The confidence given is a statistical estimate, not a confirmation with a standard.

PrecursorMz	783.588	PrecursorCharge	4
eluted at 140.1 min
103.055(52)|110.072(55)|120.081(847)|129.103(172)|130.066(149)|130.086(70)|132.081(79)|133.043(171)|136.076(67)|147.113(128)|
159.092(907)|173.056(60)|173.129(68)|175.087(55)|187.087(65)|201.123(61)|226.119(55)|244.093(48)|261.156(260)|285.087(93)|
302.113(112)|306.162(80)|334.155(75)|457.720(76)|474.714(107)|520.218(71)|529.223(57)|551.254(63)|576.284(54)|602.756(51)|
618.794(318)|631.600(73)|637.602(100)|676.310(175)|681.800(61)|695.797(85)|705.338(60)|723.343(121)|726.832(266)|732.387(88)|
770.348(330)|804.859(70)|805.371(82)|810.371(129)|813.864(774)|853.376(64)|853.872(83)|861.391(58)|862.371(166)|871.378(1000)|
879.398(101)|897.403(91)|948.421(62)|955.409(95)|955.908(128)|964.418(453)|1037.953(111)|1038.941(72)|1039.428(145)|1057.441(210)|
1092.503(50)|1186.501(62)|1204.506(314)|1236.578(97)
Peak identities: 871.378 = y15++; 159.092 = imm W; 120.081 = imm F; 813.864 = y14++; 964.418 = y16++; 770.348 = y13++; 618.794 = y10++; 1204.506 = b12; 726.832 = y12++; 261.156 = y2; 1057.441 = b11; 676.310 = y11++; 129.103 = y1-H2O; 133.043 = imm C(cam); 862.371 = y15-H2O++; 1039.428 = b11-H2O; 810.371 = b9; 955.908 = y16-NH3++; 147.113 = y1; 723.343 = b8; 302.113 = internal WD; 1037.953 = y17++; 879.398 = b10-H2O; 1236.578 = y10; 955.409 = y16-H2O++; 897.403 = b10; 732.387 = y5; 695.797 = b13++; 306.162 = internal FW-CO; 334.155 = internal FW; 520.218 = b11-H2O++; 804.859 = y14-H2O++; 130.086 = y1-NH3; 173.129 = internal TV-CO; 187.087 = y3-NH3++; 551.254 = b6; 1186.501 = b12-H2O; 201.123 = internal TV; 705.338 = b8-H2O; 173.056 = b2; 529.223 = b11++; 110.072 = imm H; 576.284 = y4; 602.756 = b12++; 244.093 = b3
Match: N[+0.9840]GAGLHTASSC[+57.0215]FWDSSTDGSC[+57.0215]TVRWENK - secure
PTMs: deamidation on N1, carbamidomethylation on C11 and carbamidomethylation on C21 | Monoisotopic mass: 3130.3145 Da | Share of listed intensity explained: 86% | Species: Homo sapiens | Neutral mass: 3130.323 Da | Order taken from the database: N1-G2, G4-H6, T7-A8, G19-V23, W25-E26

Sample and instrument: Sample from Homo sapiens. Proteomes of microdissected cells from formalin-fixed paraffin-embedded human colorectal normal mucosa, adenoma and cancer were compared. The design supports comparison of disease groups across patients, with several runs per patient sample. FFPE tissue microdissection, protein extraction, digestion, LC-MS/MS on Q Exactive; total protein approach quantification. Conditions of this sample: material: colorectal tissue, microdissected cells (FFPE); clinical group: adenoma. The peptides come from proteins digested with trypsin. Frag. method: HCD.